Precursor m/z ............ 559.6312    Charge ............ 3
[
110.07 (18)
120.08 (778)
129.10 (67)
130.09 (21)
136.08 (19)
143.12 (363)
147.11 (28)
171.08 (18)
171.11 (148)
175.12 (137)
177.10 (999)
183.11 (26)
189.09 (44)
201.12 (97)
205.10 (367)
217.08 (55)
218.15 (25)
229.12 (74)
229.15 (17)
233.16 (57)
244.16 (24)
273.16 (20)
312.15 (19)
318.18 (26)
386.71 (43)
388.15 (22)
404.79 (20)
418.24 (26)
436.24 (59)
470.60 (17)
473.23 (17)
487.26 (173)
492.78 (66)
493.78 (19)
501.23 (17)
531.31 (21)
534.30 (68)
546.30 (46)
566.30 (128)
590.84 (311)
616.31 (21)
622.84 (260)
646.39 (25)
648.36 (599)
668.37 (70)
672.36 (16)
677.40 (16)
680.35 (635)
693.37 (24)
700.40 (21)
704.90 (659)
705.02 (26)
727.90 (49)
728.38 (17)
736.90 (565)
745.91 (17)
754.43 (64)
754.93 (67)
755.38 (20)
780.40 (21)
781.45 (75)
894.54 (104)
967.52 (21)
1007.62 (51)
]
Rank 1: GFLDLM[Oxidation]LVREPSQR (confidence 99%)
Modified residues: oxidation on M6
Monoisotopic mass: 1675.8716 Da
Bond coverage: 10 of 13
Protein match: Serine/threonine-protein kinase PAK 5 (PAK5, Q9P286)
Position in protein: 675-688
Neutral mass: 1675.872 Da
Residues the ladder does not order: G1-F2, P11-Q13
Peak identities: 177.10 = a2+, 120.08 = imm. F, 704.90 = y12-CH4SO++, 680.35 = y11++, 648.36 = y11-CH4SO++, 736.90 = y12++, 205.10 = b2+, 590.84 = y10-CH4SO++, 622.84 = y10++, 487.26 = y4+, 175.12 = y1+, 566.30 = y9++, 201.12 = int. LD-CO, 229.12 = int. LD, 534.30 = y9-CH4SO++, 492.78 = y8++, 436.24 = y7++, 727.90 = y12-H2O++, 386.71 = y6++, 318.18 = b3+, 616.31 = y5+, 755.38 = y6-NH3+, 728.38 = y12-NH3++

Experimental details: Origin (species): Homo sapiens. Digestion protease: trypsin. These are HCD spectra.